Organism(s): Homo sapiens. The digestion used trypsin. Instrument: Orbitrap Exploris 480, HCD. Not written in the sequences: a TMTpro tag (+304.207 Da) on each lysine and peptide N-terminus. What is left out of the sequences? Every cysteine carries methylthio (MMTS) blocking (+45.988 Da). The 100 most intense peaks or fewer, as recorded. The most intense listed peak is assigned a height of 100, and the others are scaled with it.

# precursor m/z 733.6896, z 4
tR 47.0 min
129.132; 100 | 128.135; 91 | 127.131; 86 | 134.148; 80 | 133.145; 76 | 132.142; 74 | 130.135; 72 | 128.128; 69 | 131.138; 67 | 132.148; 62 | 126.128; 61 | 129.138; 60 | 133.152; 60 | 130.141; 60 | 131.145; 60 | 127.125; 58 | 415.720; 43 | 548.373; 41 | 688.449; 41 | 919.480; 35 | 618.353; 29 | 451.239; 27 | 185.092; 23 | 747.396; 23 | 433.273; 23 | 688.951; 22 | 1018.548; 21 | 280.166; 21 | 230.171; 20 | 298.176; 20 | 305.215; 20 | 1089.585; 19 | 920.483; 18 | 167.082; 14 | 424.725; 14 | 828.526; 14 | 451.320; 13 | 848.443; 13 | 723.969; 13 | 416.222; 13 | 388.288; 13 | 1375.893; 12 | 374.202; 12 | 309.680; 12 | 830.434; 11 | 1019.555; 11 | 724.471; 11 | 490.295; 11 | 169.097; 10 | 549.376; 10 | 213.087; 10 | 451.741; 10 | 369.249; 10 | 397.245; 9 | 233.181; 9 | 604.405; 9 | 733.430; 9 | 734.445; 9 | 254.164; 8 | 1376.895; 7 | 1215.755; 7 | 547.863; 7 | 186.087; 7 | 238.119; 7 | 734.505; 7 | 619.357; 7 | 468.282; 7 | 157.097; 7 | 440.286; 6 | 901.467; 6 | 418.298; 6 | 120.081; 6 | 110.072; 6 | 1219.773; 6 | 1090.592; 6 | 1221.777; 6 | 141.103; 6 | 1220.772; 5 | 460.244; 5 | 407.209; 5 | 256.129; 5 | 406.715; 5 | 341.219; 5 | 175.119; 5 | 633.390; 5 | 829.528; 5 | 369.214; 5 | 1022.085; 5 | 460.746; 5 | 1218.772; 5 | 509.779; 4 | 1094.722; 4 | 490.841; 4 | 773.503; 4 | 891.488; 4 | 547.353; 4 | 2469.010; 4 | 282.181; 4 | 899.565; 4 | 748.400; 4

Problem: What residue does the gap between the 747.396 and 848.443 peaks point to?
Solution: The observed gap, 101.047, agrees with the residue mass of threonine (T), 101.048.

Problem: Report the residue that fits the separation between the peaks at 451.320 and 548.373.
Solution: A gap of 97.053 fits proline (P), residue mass 97.053.

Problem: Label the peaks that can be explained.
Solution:
* 126.128 = reporter
* 127.125 = reporter
* 127.131 = reporter
* 128.128 = reporter
* 128.135 = reporter
* 129.132 = reporter
* 129.138 = reporter
* 130.135 = reporter
* 130.141 = reporter
* 131.138 = reporter
* 131.145 = reporter
* 132.142 = reporter
* 132.148 = reporter
* 133.145 = reporter
* 133.152 = reporter
* 134.148 = reporter
* 238.119 = internal-APS-18
* 256.129 = internal-APS
* 280.166 = internal-PSL-18
* 282.181 = internal-PAL
* 298.176 = internal-PSL
* 305.215 = tag ion
* 369.214 = internal-APSL
* 397.245 = internal-PSLV
* 433.273 = b1
* 451.320 = y1
* 468.282 = internal-PSLVA
* 490.295 = b2
* 490.841 = y3^2+
* 547.863 = y4^2+
* 548.373 = y2
* 549.376 = y2 iso1
* 604.405 = y5^2+
* 618.353 = b3
* 619.357 = b3 iso1
* 688.449 = y7^2+
* 688.951 = y7^2+ iso1
* 723.969 = y8^2+
* 724.471 = y8^2+ iso1
* 747.396 = b4
* 748.400 = b4 iso1
* 773.503 = y9^2+
* 828.526 = internal-PALNK
* 829.528 = internal-PALNK iso1
* 830.434 = b5-18
* 848.443 = b5
* 891.488 = a6
* 901.467 = b6-18
* 919.480 = b6
* 920.483 = b6 iso1
* 1018.548 = b7
* 1019.555 = b7 iso1
* 1089.585 = b8
* 1090.592 = b8 iso1
* 1094.722 = y4
* 1375.893 = y7
* 1376.895 = y7 iso1

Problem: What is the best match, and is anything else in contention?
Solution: QGQETAVAPSLVAPALNKPK
Estimated confidence: confident, 99%